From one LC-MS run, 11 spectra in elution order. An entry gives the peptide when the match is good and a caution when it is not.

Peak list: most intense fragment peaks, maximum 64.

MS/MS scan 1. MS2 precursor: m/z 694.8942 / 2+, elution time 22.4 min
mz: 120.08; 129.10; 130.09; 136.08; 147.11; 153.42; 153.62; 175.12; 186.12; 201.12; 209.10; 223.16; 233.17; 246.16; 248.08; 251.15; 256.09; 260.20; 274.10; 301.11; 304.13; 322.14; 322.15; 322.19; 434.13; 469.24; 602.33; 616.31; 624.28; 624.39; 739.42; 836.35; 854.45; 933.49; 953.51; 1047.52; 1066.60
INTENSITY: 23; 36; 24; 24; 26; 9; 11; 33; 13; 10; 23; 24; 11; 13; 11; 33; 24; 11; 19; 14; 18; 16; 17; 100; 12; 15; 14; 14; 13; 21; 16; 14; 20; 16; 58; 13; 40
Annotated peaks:
322.19  b3+
953.51  y8+
1066.60  y9+
175.12  y1+
624.39  y5+
854.45  y7+
739.42  y6+
602.33  y10++
246.16  y2+
Leading candidate: LAHLVDDKIHAR via the M+1 peak
Confidence: high, 99%

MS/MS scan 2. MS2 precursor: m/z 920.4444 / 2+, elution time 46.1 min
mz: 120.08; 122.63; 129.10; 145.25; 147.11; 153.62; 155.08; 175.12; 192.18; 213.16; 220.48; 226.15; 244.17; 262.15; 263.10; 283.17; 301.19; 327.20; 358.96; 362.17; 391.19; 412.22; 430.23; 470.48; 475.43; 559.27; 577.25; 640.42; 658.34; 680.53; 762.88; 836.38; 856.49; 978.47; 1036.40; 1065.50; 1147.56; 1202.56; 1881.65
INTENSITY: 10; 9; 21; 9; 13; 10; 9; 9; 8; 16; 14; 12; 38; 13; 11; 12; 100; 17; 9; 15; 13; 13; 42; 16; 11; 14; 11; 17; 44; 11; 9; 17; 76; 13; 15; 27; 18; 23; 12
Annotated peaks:
1065.50  y10+
1202.56  y11+
327.20  b3+
213.16  b2+
391.19  y3+
262.15  y2+
978.47  y9+
577.25  y5+
120.08  F immonium
175.12  y1+
Leading candidate: LVNYFHSAAMKGEESR via the M+1 peak
Confidence: high, 99%

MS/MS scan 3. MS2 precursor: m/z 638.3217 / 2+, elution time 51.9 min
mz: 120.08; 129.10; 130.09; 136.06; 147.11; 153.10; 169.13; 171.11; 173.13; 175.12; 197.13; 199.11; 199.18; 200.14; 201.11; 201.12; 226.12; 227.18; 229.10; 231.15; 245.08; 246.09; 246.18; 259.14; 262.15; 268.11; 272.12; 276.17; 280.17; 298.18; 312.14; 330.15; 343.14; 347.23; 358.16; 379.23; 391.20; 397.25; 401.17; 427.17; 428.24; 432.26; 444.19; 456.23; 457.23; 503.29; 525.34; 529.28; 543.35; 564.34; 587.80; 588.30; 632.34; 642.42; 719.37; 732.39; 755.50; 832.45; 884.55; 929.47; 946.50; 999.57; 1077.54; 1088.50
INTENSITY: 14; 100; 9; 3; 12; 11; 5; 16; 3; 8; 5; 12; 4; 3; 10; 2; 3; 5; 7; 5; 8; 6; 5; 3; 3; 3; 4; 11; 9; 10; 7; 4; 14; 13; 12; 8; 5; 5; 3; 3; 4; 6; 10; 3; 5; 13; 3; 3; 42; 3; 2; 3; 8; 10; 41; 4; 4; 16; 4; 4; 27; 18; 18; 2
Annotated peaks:
719.37  y7+
946.50  y9+
1077.54  y10+
832.45  y8+
171.11  a2+
343.14  internal PMN
503.29  y5+
199.11  b2+
444.19  b4+
175.12  y1+
632.34  y6+
312.14  b3-H2O+
432.26  y4+
929.47  y9-NH3+
330.15  b3+
456.23  internal PMNI
427.17  b4-NH3+
588.30  y11++ 13C
262.15  y2+
587.80  y11++
Leading candidate: TPMNISEAGISR
Confidence: high, 99%

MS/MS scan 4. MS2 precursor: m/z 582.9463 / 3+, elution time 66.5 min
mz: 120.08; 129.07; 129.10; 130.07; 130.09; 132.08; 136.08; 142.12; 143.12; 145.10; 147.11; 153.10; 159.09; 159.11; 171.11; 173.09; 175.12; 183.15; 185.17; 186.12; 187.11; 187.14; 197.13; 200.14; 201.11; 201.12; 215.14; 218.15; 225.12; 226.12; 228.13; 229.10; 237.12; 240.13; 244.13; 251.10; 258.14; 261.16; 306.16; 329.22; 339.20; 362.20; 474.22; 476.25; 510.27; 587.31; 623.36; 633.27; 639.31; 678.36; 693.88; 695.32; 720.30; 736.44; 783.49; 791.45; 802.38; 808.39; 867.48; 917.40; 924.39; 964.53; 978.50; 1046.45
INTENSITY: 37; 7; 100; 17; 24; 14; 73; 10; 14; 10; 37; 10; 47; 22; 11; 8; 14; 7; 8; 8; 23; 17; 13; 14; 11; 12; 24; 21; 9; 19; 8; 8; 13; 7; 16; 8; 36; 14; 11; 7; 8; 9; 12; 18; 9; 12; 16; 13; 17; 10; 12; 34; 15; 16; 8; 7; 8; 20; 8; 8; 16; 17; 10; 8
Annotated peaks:
129.10  y1-H2O+
136.08  Y immonium
147.11  y1+
130.09  y1-NH3+
215.14  b2+
476.25  y4+
639.31  y5+
187.14  a2+
244.13  y2-NH3+
261.16  y2+
197.13  b2-H2O+
587.31  b5+
474.22  internal TDKE
362.20  y3+
1046.45  y8+
802.38  y6+
917.40  y7+
173.09  y3-NH3++
Leading candidate: ITDKEIEDYYNTNK via the M+1 peak
Confidence: high, 99%

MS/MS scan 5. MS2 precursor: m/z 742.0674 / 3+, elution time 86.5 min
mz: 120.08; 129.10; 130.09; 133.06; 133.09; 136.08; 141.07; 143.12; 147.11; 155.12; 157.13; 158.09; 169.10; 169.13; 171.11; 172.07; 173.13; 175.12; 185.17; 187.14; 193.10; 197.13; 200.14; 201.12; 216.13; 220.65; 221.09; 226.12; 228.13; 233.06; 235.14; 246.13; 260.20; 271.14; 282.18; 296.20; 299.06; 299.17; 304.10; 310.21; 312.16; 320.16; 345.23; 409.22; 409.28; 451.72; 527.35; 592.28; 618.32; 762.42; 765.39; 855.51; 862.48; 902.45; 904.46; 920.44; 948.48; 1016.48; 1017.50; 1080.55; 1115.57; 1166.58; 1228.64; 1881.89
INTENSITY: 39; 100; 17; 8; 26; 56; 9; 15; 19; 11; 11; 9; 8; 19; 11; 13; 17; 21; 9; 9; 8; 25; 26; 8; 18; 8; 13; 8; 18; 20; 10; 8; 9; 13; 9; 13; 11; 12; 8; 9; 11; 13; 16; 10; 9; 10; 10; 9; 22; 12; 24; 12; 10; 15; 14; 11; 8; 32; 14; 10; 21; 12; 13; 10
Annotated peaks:
120.08  F immonium
1016.48  y9+
765.39  y7+
618.32  y6+
175.12  y1+
1115.57  y10+
216.13  b2+
345.23  y3+
902.45  y8+
296.20  internal PVV
271.14  internal GNV
1228.64  y11+
762.42  y14++
312.16  internal VDP
451.72  y8++
409.28  internal PVVL
158.09  y1-NH3+
Leading candidate: SKGNVVDPVVLVNHFGTDAVR via the M+1 peak
Confidence: fairly high, 95%

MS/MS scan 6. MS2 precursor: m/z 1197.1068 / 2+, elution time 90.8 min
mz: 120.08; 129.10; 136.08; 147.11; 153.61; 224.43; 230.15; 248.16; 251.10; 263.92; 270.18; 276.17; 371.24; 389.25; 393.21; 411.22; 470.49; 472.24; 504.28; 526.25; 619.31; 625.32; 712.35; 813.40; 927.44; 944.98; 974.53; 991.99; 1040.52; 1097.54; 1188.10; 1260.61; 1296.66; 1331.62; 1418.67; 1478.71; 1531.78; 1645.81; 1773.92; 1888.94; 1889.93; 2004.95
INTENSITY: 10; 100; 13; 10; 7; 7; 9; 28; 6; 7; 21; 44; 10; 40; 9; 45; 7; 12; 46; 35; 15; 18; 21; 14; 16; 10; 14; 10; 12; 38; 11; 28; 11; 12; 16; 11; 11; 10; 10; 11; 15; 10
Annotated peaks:
129.10  y1-H2O+
504.28  b4+
411.22  y3+
276.17  b2+
389.25  b3+
1097.54  y10+
526.25  y4+
248.16  y2+
1260.61  y11+
712.35  y6+
625.32  y5+
927.44  y8+
1418.67  y13+
619.31  b5+
974.53  b8+
813.40  y7+
136.08  Y immonium
472.24  internal KIN[Deamidated]D
1331.62  y12+
1040.52  y9+
1188.10  prec-NH3++
1888.94  y17+
1531.78  y14+
944.98  y17++
1773.92  y16+
120.08  F immonium
371.24  b3-H2O+
147.11  y1+
1645.81  y15+
393.21  y3-H2O+
230.15  y2-H2O+
Leading candidate: FKIN[Deamidated]DKNLSAYGLNTSVDYTK via the M+1 peak
Confidence: fairly high, 90%

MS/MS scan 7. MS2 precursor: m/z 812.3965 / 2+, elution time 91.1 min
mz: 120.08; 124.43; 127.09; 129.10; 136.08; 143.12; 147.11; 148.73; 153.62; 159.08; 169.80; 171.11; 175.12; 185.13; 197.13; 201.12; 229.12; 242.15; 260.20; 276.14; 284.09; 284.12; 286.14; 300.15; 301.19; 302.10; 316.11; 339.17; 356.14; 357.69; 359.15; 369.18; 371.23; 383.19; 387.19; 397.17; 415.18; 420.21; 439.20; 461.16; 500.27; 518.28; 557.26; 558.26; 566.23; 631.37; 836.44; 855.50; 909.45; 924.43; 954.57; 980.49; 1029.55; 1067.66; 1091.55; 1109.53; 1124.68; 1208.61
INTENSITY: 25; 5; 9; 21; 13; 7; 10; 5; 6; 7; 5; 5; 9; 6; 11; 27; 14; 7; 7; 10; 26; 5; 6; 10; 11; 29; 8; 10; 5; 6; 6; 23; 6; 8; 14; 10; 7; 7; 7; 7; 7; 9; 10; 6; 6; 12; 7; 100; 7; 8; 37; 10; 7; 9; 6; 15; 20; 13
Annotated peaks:
302.10  b3+
284.09  b3-H2O+
129.10  y1-H2O+
1109.53  y9+
387.19  a4+
136.08  Y immonium
1208.61  y10+
631.37  y5+
300.15  internal VEA
397.17  b4-H2O+
980.49  y8+
147.11  y1+
518.28  y4+
159.08  a2+
415.18  b4+
909.45  y7+
500.27  y4-H2O+
260.20  y2+
286.14  internal GDI
371.23  y3-H2O+
Leading candidate: EGDIVEAYDIEEIK via the M+1 peak
Confidence: high, 99%

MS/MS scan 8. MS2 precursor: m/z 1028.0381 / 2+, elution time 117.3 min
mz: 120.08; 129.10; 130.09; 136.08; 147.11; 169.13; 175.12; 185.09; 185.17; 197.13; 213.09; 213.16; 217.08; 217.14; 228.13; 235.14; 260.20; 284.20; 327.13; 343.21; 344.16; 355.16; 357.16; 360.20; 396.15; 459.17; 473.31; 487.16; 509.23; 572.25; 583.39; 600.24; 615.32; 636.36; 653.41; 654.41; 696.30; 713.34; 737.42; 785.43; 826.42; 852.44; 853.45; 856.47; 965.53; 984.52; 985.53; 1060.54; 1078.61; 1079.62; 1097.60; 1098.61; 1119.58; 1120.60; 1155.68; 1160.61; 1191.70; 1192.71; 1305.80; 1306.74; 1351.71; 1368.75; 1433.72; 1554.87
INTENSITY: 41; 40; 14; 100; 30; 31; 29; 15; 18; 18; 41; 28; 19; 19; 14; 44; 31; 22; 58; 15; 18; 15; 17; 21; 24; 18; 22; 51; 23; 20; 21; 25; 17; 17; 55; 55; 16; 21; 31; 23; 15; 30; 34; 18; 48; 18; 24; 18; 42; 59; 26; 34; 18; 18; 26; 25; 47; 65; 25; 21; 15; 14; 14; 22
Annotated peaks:
136.08  Y immonium
1192.71  y10+ 13C
1079.62  y9+ 13C
327.13  internal PDN
487.16  internal PDNC[Carbamidomethyl]
965.53  y8+
1191.70  y10+
235.14  a2+
1078.61  y9+
129.10  y1-H2O+
853.45  y7+ 13C
260.20  y2+
737.42  y6+
147.11  y1+
852.44  y7+
473.31  y4+
360.20  b3+
130.09  y1-NH3+
Leading candidate: VYPDNC[Carbamidomethyl]ILLIDTYNVLK via the M+2 peak
Confidence: fairly high, 90%
Lower-ranked matches: VYPDN[Deamidated]C[Carbamidomethyl]ILLIDTYNVLK via the M+1 peak, very low, 5%

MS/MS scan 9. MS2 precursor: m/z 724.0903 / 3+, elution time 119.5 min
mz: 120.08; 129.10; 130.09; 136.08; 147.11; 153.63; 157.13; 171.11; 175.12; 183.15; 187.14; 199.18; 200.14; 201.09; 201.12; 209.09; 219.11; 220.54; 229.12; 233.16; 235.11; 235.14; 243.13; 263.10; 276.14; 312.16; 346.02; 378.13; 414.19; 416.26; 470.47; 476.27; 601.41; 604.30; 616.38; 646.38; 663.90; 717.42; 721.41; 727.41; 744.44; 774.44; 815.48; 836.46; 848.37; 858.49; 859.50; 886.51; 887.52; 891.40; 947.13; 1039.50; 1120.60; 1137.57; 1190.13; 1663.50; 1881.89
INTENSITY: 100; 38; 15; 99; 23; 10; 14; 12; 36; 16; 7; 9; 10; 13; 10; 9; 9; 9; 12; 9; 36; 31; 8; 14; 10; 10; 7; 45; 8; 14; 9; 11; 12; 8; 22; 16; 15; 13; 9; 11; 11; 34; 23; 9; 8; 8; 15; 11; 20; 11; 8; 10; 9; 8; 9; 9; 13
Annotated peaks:
120.08  F immonium
129.10  y1-H2O+
774.44  y8+
147.11  y1+
887.52  y9+
646.38  y6+
859.50  b7+
130.09  y1-NH3+
717.42  y7+
601.41  b5+
476.27  y4+
Leading candidate: KVFLIEEPLAAAIGAGIDITK via the M+1 peak
Confidence: fairly high, 90%

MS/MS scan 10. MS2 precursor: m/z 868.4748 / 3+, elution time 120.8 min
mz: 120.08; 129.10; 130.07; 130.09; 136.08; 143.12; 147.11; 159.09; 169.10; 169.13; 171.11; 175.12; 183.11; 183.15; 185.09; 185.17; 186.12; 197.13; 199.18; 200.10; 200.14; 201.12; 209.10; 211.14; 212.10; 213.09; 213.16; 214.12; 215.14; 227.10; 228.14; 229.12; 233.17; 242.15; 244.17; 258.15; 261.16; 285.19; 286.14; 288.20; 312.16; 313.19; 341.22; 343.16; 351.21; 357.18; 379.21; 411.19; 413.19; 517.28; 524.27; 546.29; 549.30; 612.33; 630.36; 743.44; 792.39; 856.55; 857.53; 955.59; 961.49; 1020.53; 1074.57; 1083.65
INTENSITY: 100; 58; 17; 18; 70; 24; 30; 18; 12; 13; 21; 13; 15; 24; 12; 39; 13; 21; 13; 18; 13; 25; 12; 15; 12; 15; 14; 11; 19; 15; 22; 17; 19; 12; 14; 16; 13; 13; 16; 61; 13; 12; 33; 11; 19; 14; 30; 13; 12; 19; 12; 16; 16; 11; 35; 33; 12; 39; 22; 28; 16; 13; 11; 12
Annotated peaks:
288.20  y2+
630.36  y5+
341.22  internal QVL
743.44  y6+
379.21  b4+
955.59  y8+
517.28  y4+
351.21  a4+
159.09  W immonium
961.49  b9+
258.15  internal GLS
175.12  y1+
1083.65  y9+
242.15  internal AGI
343.16  internal LND
1074.57  b10+
Leading candidate: HAGIPWELGLSETQQVLLLNDLR via the M+1 peak
Confidence: fairly high, 90%

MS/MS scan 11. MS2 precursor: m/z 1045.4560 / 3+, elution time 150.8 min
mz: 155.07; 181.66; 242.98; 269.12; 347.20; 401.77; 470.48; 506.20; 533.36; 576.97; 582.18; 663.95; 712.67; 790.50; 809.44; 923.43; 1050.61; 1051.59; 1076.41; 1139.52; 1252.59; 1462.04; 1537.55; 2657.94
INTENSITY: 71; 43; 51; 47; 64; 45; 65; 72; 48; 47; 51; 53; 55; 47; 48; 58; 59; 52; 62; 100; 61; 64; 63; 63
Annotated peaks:
1139.52  y10+
347.20  y3+
1252.59  y11+
923.43  y8+
582.18  b5+
Leading candidate: MMMGMPVEELN[Deamidated]EMAQSAISEMTNMVTAR via the M+1 peak
Confidence: low, 40%
Lower-ranked matches: MMMGMPVEELNEMAQ[Deamidated]SAISEMTNMVTAR via the M+1 peak, very low, 10%; MMMGMPVEELNEMAQSAISEMTNMVTAR via the M+2 peak, very low, 10%

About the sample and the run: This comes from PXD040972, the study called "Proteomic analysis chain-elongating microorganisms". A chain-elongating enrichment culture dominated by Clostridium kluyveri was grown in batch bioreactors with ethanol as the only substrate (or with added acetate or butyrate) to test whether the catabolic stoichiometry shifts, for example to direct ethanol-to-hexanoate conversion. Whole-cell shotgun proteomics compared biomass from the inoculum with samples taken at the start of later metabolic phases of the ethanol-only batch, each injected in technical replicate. The sample: organism: Clostridium kluyveri-dominated enrichment culture; material: cell pellet; medium: mineral medium. Cleavage enzyme: trypsin. The instrument in this experiment was Q Exactive; ions were fragmented by HCD.